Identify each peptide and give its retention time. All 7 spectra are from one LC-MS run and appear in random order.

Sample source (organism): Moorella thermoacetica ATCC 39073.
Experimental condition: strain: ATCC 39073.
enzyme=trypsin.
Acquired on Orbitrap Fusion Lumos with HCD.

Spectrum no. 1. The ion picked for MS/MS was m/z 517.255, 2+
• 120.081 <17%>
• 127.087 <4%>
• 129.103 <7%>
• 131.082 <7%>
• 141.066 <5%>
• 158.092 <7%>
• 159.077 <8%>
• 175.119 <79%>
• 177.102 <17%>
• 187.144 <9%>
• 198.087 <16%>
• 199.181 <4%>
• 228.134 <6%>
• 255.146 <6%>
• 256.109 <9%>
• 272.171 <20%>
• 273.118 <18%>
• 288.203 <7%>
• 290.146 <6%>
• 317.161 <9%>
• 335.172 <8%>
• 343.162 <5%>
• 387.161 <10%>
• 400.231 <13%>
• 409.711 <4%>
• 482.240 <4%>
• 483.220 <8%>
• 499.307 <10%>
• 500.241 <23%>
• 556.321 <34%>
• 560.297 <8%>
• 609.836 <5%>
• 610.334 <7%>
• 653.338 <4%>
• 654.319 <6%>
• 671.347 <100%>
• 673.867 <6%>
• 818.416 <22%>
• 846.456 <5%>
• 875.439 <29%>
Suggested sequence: GTGFDGVQPR - 99%
Identified fragments: 175.12: y(1), 272.17: y(2), 400.23: y(3), 556.32: y(5), 671.35: y(6), 818.42: y(7), 409.71: y(7)(2+), 875.44: y(8), 159.08: b(2), 158.09: y(1)-NH3, 255.15: y(2)-NH3, 653.34: y(6)-H2O, 654.32: y(6)-NH3, 141.07: b(2)-H2O, 198.09: b(3)-H2O, 131.08: a(2), 228.13: VQ internal, 120.08: Imm-F
tR = 26.5 min

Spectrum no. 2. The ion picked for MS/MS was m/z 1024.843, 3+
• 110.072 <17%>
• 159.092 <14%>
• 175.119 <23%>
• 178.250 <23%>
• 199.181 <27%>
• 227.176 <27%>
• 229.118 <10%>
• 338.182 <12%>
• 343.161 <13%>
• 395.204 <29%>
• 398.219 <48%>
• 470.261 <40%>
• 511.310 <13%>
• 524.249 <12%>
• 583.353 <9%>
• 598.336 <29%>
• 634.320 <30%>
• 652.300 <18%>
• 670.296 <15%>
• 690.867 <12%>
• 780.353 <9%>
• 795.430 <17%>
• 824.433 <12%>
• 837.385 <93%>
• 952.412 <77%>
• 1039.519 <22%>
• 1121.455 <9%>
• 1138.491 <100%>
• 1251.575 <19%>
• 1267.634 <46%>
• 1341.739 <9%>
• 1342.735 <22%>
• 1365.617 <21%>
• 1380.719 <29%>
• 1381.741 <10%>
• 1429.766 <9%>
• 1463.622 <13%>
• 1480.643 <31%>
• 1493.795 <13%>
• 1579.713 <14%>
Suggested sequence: LFHISPETNLDLLVDNLWDGQQEGYR - 99%
Identified fragments: 175.12: y(1), 338.18: y(2), 395.20: y(3), 524.25: y(4), 652.30: y(5), 837.39: y(7), 952.41: y(8), 1138.49: y(9), 1251.58: y(10), 1365.62: y(11), 1480.64: y(12), 1579.71: y(13), 398.22: b(3), 598.34: b(5), 824.43: b(7), 1039.52: b(9), 1267.63: b(11), 634.32: b(11)(2+), 1380.72: b(12), 690.87: b(12)(2+), 1493.80: b(13), 1121.46: y(9)-NH3, 1463.62: y(12)-NH3, 199.18: LL-CO internal, 227.18: LL internal, 229.12: LD internal, 343.16: NLD internal, 110.07: Imm-H, 159.09: Imm-W
tR = 106.6 min

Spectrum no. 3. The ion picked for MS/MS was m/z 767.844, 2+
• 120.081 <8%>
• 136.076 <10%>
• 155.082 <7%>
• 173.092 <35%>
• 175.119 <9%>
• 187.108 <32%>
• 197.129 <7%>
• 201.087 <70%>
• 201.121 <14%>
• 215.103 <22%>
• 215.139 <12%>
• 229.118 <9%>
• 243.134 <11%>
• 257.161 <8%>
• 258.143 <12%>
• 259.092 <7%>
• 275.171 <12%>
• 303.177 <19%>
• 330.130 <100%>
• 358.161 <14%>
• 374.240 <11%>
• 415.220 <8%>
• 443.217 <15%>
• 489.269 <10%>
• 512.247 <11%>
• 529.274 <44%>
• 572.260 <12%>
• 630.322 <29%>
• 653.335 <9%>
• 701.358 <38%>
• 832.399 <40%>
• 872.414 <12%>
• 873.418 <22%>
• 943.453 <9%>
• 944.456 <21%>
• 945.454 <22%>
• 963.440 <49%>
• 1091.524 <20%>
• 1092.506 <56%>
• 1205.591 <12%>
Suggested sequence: DVDLEMMATPEQR - 90%
Identified fragments: 175.12: y(1), 303.18: y(2), 529.27: y(4), 630.32: y(5), 701.36: y(6), 832.40: y(7), 963.44: y(8), 215.10: b(2), 330.13: b(3), 443.22: b(4), 572.26: b(5), 512.25: y(4)-NH3, 187.11: a(2), 415.22: a(4), 155.08: AT-H2O internal, 173.09: AT internal, 215.14: LE-CO internal, 229.12: DL internal, 243.13: LE internal, 358.16: DLE internal
Probable co-eluting peptide: AEEIFAGYYDVQK/2 at m/z 766.87, with 201.09: b(2), 275.17: y(2), 374.24: y(3), 489.27: y(4), 872.41: y(7), 943.45: y(8)
tR = 73.4 min

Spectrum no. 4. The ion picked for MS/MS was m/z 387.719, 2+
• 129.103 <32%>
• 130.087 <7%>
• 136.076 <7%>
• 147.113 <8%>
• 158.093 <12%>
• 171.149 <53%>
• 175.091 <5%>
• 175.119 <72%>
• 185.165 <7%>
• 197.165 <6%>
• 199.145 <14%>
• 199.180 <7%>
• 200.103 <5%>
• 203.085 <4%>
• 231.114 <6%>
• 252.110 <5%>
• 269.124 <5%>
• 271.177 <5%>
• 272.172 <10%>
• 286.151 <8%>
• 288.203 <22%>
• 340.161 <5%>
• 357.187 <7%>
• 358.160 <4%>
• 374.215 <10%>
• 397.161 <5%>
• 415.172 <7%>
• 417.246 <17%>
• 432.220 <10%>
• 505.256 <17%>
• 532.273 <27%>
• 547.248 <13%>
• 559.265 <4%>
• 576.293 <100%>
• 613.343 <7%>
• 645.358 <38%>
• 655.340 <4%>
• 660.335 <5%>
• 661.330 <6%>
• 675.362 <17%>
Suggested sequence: VVAMAQR - 99%
Identified fragments: 175.12: y(1), 374.22: y(3), 505.26: y(4), 576.29: y(5), 675.36: y(6), 199.15: b(2), 158.09: y(1)-NH3, 286.15: y(2)-NH3, 357.19: y(3)-NH3, 559.27: y(5)-NH3, 171.15: a(2), 175.09: AM-CO internal, 200.10: AQ internal, 203.09: AM internal
tR = 12.8 min

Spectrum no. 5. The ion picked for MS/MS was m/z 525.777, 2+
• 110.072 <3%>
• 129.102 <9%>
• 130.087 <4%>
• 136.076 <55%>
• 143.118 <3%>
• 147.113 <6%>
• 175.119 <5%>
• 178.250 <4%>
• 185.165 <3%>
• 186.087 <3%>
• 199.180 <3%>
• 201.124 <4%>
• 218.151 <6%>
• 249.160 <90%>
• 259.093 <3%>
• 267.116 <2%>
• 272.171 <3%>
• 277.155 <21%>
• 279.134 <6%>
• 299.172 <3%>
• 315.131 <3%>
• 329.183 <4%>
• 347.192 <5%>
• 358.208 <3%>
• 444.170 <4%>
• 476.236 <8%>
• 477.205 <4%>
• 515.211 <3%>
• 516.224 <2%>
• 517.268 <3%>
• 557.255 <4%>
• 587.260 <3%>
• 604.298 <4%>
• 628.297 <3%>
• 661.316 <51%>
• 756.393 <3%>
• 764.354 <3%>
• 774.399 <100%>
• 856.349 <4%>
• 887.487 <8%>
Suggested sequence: YIIGQEEAK - 99%
Identified fragments: 147.11: y(1), 218.15: y(2), 347.19: y(3), 476.24: y(4), 604.30: y(5), 661.32: y(6), 774.40: y(7), 887.49: y(8), 277.16: b(2), 129.10: y(1)-H2O, 130.09: y(1)-NH3, 201.12: y(2)-NH3, 329.18: y(3)-H2O, 756.39: y(7)-H2O, 249.16: a(2), 517.27: precursor-NH3(2+), 186.09: GQ internal, 259.09: EE internal, 299.17: IGQ internal, 315.13: GQE internal, 444.17: GQEE internal, 136.08: Imm-Y
tR = 28.4 min

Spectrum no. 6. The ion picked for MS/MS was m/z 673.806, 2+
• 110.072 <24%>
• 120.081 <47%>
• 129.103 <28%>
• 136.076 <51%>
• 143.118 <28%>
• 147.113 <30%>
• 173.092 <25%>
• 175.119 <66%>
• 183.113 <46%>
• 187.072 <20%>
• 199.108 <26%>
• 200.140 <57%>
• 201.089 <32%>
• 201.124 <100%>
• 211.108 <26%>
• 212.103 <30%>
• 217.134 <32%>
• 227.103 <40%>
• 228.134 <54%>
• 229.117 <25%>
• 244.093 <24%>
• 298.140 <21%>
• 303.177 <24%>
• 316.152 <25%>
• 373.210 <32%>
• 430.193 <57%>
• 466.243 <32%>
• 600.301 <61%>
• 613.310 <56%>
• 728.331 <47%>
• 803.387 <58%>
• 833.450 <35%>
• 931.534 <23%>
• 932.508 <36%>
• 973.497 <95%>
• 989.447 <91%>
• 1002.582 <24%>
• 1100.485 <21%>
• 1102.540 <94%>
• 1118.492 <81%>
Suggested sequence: EVEGGFDFYAGR - 99%
Identified fragments: 175.12: y(1), 303.18: y(3), 466.24: y(4), 613.31: y(5), 728.33: y(6), 989.45: y(9), 1118.49: y(10), 229.12: b(2), 1100.49: y(10)-H2O, 211.11: b(2)-H2O, 201.12: a(2), 244.09: EGG internal, 120.08: Imm-F, 136.08: Imm-Y
tR = 77.7 min

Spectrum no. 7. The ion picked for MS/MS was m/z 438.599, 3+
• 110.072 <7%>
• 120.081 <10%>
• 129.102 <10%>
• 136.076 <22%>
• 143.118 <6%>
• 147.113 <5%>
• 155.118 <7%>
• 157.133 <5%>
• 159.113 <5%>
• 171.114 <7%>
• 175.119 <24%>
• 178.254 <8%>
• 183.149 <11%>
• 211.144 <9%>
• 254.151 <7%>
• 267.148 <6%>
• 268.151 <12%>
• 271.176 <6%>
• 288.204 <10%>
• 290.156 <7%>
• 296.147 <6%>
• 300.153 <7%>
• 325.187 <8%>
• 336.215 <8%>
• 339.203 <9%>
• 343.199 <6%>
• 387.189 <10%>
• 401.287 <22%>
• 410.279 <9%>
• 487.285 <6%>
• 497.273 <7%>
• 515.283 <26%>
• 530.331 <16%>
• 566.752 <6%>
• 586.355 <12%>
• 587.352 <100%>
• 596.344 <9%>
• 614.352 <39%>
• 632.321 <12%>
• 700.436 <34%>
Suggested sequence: KVDTAVLGEILR - 99%
Identified fragments: 175.12: y(1), 288.20: y(2), 401.29: y(3), 530.33: y(4), 587.35: y(5), 700.44: y(6), 343.20: b(3), 515.28: b(5), 614.35: b(6), 271.18: y(2)-NH3, 211.14: b(2)-NH3, 325.19: b(3)-H2O, 497.27: b(5)-H2O, 596.34: b(6)-H2O, 487.29: a(5), 586.36: a(6), 143.12: AV-CO internal, 171.11: AV internal, 300.15: LGE internal, 387.19: VDTA internal
tR = 68.9 min